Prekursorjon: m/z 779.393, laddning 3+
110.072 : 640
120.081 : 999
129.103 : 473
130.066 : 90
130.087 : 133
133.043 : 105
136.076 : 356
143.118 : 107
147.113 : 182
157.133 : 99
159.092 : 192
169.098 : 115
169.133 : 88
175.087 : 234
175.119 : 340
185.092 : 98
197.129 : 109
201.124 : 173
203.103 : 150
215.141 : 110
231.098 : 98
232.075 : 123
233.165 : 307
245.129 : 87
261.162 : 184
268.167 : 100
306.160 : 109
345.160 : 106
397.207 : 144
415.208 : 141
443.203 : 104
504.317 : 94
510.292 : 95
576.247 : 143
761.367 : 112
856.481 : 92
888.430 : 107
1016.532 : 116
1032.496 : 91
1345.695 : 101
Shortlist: {"TEC(cam)ALLGFVTDLKQDYHAVR": "90%"}
Calculated mass: 2335.1631 Da
Bond coverage: 5 of 19
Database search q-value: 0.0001
Source protein: Calcium-transporting ATPase (ATP2B4, A0ABI7YRU4)
Position in protein: 535-554
Organism: Felis catus
Residues whose order the peaks leave open: T1-E2, C3-V9, T10-L12, Q14-V19
Interpreted peaks: 110.072 -> imm H, 120.081 -> imm F, 133.043 -> imm C(cam), 136.076 -> imm Y, 175.119 -> y1, 201.124 -> internal VT, 203.103 -> a2, 231.098 -> b2, 232.075 -> internal C(cam)A, 345.160 -> internal C(cam)AL, 888.430 -> y7, 1016.532 -> y8, 1345.695 -> y11

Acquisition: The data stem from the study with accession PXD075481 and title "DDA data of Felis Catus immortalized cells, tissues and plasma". The sample is from Felis catus. Recorded for this sample: material: brain tissue; health: healthy. The digest was prepared with trypsin. MS instrument: Q Exactive HF | fragmentation: HCD.